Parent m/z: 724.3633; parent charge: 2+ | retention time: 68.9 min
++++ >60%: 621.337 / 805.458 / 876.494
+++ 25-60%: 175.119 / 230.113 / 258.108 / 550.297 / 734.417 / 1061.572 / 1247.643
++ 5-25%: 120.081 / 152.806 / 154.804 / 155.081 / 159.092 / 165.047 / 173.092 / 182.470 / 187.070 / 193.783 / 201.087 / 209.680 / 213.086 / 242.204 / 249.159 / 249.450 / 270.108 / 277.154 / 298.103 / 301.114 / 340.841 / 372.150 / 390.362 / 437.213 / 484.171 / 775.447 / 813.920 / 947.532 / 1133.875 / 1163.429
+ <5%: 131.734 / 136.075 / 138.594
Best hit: AEGENAAALALFDR, near certain
PTMs: none
Calculated monoisotopic mass: 1446.7103 Da
Precursor mass error: +1.2 ppm
Share of listed intensity explained: 78%
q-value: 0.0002
From protein: Ancillary SecYEG translocon subunit/Cell division coordinator CpoB TPR domain-containing protein (THSYN_01920, A0A2K8U2M4)
Protein positions: 211-224
Protein's organism: Candidatus Thiodictyon
Fragment annotation: {"120.081": "Imm-F", "173.092": "a2", "175.119": "y1", "187.070": "internal-EG", "201.087": "b2", "230.113": "a3", "258.108": "b3", "301.114": "internal-GEN", "372.150": "internal-GENA", "437.213": "y3", "484.171": "b5-NH3", "550.297": "y4", "621.337": "y5", "734.417": "y6", "805.458": "y7", "876.494": "y8", "947.532": "y9", "1061.572": "y10", "1247.643": "y12"}

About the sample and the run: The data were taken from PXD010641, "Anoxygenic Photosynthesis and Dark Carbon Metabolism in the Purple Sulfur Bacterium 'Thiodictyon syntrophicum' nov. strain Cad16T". Organism: Candidatus Thiodictyon syntrophicum str. Cad16. Sample details: strain: Cad16T; genome: GCA_002813775.1; material: cells from in situ dialysis bag culture; medium: autotrophic Pfennig's medium II; setting: Lake Cadagno chemocline, in situ. Digested with trypsin. These are HCD spectra acquired on Q Exactive.